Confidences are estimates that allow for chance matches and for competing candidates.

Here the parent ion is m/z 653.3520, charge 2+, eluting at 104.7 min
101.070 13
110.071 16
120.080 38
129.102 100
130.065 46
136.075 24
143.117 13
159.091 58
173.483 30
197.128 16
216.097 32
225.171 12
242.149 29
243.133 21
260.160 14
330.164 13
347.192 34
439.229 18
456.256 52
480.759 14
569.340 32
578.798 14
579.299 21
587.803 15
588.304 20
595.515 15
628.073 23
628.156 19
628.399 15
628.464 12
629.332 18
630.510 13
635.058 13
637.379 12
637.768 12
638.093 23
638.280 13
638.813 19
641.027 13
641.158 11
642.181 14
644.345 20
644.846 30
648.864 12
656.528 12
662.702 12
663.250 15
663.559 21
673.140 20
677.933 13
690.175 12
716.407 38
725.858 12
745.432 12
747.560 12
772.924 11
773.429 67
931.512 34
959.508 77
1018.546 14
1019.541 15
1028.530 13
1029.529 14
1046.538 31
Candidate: RLADLFGWSQL
How sure: near certain, 99%
Other candidates: -
Modifications: none
Molecular formula: C61H92N16O16
Bonds covered: 7 of 10
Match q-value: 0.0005
Precursor neutral mass: 1304.689 Da
Order not shown by the fragments: R1-D4
Labelled peaks: 959.51 -> b8 | 773.43 -> b7 | 159.09 -> imm W | 456.26 -> b4 | 716.41 -> b6 | 120.08 -> imm F | 931.51 -> a8 | 347.19 -> y3 | 216.10 -> int(SQ) | 569.34 -> b5 | 1046.54 -> b9 | 644.85 -> prec-H2O(2+) isotope | 242.15 -> y2-H2O | 243.13 -> y2-NH3 | 644.35 -> prec-H2O(2+) | 588.30 -> b10(2+) isotope | 439.23 -> b4-NH3 | 1019.54 -> a9 isotope | 587.80 -> b10(2+) | 260.16 -> y2 | 578.80 -> b10-H2O(2+) | 1029.53 -> b9-H2O isotope | 1018.55 -> a9 | 101.07 -> imm Q | 330.16 -> y3-NH3 | 1028.53 -> b9-H2O | 745.43 -> a7

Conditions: The sample was sourced from Homo sapiens. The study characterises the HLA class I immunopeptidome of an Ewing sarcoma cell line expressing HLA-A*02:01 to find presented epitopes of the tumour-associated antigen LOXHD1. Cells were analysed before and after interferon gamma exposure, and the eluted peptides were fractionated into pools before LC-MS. Sample preparation did not include digestion with a protease. Fragment spectra were generated by HCD and measured on Orbitrap Fusion.